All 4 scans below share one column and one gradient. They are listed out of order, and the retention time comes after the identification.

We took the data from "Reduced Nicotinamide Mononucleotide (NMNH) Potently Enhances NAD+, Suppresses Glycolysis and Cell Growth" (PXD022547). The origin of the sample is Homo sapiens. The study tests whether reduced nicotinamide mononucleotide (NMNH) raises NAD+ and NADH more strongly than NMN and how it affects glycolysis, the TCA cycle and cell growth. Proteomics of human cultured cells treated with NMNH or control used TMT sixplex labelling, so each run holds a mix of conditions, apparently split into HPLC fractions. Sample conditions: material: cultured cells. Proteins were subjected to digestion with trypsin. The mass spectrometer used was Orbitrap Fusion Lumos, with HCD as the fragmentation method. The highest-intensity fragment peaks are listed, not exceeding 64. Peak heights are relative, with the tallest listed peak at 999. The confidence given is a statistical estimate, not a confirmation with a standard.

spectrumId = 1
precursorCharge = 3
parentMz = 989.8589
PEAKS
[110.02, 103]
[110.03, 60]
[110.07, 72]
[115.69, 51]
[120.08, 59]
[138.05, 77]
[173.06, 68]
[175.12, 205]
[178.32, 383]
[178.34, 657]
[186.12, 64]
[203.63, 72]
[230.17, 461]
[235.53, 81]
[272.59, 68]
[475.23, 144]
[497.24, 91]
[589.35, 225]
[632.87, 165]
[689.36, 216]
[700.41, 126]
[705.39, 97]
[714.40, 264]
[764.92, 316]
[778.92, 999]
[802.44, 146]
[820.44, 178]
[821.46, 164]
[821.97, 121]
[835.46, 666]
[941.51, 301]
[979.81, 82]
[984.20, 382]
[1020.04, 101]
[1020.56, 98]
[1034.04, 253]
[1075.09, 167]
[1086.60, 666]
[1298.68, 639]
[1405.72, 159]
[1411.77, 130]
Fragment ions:
- 778.92: b10^2
- 1086.60: y10
- 835.46: b11^2
- 1298.68: y12
- 230.17: intact tag
- 984.20: prec-17^3
- 941.51: b13^2
- 714.40: b9^2
- 1034.04: b15^2
- 589.35: b7^2
- 689.36: y6
- 175.12: y1
- 820.44: b6
- 632.87: b8^2
- 802.44: y7
- 475.23: y4
- 1411.77: y13
- 705.39: b9-18^2
- 497.24: PDGQV internal
- 173.06: DG internal
Candidate peptides:
1. [TMT6plex]-SSSSLEK[TMT6plex]SYELPDGQVITIGNER (confidence 0.99)
tR = 68.2 min

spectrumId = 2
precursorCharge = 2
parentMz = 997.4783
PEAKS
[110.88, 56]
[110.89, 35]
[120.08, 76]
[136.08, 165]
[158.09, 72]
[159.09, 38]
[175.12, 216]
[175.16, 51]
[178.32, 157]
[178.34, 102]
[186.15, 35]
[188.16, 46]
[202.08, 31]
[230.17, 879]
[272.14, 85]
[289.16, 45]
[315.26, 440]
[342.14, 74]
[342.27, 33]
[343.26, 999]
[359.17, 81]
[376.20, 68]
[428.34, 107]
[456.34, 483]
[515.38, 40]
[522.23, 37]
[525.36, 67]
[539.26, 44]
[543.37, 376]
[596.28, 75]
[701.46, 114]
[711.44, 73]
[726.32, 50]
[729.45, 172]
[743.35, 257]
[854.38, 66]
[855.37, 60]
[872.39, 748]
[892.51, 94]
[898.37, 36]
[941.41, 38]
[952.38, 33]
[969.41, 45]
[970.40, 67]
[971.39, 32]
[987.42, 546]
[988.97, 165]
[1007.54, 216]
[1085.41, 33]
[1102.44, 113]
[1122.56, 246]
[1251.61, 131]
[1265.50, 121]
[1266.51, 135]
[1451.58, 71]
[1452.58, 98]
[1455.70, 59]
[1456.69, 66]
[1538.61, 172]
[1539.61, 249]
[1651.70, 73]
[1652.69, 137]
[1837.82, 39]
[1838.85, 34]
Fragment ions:
- 343.26: b1
- 230.17: intact tag
- 872.39: y7
- 987.42: y8
- 456.34: b2
- 315.26: a1
- 543.37: b3
- 743.35: y6
- 1539.61: y12 13C
- 1122.56: b7
- 1007.54: b6
- 175.12: y1
- 1538.61: y12
- 729.45: b4
- 136.08: immonium Y
- 988.97: prec-17^2
- 1652.69: y13 13C
- 1266.51: y10 13C
- 1251.61: b8
- 1265.50: y10
- 701.46: a4
- 1102.44: y9
- 428.34: a2
- 1452.58: y11 13C
- 892.51: b5
- 272.14: y2-17
- 359.17: y3-17
- 120.08: immonium F
- 596.28: y5
- 1651.70: y13
- 711.44: b4-18
- 158.09: y1-17
- 1451.58: y11
- 376.20: y3
- 525.36: b3-18
- 970.40: y8-17
- 854.38: y7-18
- 1456.69: b10 13C
- 855.37: y7-17
- 1455.70: b10
- 726.32: y6-17
- 289.16: y2
- 969.41: y8-18
- 539.26: y4
- 515.38: a3
- 159.09: immonium W
- 522.23: y4-17
- 1085.41: y9-17
- 202.08: SN internal
Candidate peptides:
1. [TMT6plex]-LISWYDN[Deamidated]EFGYSNR (confidence 0.99)
tR = 84.6 min

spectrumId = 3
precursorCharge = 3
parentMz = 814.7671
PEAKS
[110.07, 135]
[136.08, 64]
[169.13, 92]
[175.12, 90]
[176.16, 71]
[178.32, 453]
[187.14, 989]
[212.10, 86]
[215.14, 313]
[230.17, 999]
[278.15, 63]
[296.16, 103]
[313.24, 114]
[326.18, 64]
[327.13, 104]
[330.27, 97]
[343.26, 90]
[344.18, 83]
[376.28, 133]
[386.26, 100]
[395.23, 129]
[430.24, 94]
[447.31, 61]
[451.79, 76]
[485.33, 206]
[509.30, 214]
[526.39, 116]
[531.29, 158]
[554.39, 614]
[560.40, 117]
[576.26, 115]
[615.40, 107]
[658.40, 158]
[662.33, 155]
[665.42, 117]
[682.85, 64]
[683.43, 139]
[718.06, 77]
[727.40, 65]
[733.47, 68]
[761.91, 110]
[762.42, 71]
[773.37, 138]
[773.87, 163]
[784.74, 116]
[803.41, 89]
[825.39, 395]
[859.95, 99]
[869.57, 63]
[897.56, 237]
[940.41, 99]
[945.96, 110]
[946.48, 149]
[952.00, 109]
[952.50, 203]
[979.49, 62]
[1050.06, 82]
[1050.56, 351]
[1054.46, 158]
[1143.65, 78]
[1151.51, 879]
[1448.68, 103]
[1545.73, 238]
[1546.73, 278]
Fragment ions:
- 230.17: intact tag
- 187.14: a2
- 1151.51: y10
- 554.39: PVK[TMT6plex] internal
- 825.39: y7
- 1050.56: b17^2
- 215.14: b2
- 1546.73: y14 13C
- 1545.73: y14
- 897.56: b6
- 952.50: y15^2 13C
- 773.87: y14^2 13C
- 531.29: y5
- 1054.46: y9
- 662.33: y6
- 683.43: EPVK[TMT6plex] internal
- 773.37: y14^2
- 395.23: PPTV internal
- 576.26: y10^2
- 952.00: y15^2
- 327.13: PND internal
- 296.16: PPT internal
- 1448.68: y13
- 940.41: y8
- 430.24: y4
- 175.12: y1
- 212.10: PN internal
- 344.18: b3
- 1050.06: y17^2
- 136.08: immonium Y
- 326.18: y3-17
- 278.15: PPT-18 internal
- 869.57: a6
Candidate peptides:
1. TLEPVK[TMT6plex]PPTVPNDYMTSPAR (confidence 0.99)
tR = 55.1 min

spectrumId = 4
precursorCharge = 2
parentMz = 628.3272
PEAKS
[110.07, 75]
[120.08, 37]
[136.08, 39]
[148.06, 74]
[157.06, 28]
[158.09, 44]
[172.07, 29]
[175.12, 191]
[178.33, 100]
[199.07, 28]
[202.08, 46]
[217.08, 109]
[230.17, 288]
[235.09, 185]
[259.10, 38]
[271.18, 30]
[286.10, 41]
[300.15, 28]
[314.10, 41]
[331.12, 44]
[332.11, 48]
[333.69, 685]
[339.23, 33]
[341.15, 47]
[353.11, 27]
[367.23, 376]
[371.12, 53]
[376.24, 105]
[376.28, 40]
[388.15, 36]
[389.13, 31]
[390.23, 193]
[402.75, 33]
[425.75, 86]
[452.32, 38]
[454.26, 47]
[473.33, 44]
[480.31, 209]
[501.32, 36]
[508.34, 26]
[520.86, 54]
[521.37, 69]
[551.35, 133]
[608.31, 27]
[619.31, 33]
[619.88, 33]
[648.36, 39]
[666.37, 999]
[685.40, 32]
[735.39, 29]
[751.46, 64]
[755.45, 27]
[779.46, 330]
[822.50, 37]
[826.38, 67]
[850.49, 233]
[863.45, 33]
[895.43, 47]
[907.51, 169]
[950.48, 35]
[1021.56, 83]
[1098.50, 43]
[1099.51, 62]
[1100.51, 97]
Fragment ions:
- 666.37: b4
- 367.23: b1
- 779.46: b5
- 230.17: intact tag
- 850.49: b6
- 480.31: b2
- 390.23: b5^2
- 235.09: y2
- 907.51: b7
- 551.35: b3
- 217.08: y2-18
- 425.75: b6^2
- 1021.56: b8
- 110.07: immonium H
- 148.06: y1
- 751.46: a5
- 332.11: y3-17
- 454.26: b7^2
- 202.08: NS internal
- 331.12: y3-18
- 648.36: b4-18
- 259.10: GNS internal
- 452.32: a2
- 822.50: a6
- 388.15: y4-18
- 339.23: a1
- 389.13: y4-17
- 172.07: GN internal
- 300.15: IAD internal
Candidate peptides:
1. [TMT6plex]-HIADLAGNSE (confidence 0.99)
tR = 35.2 min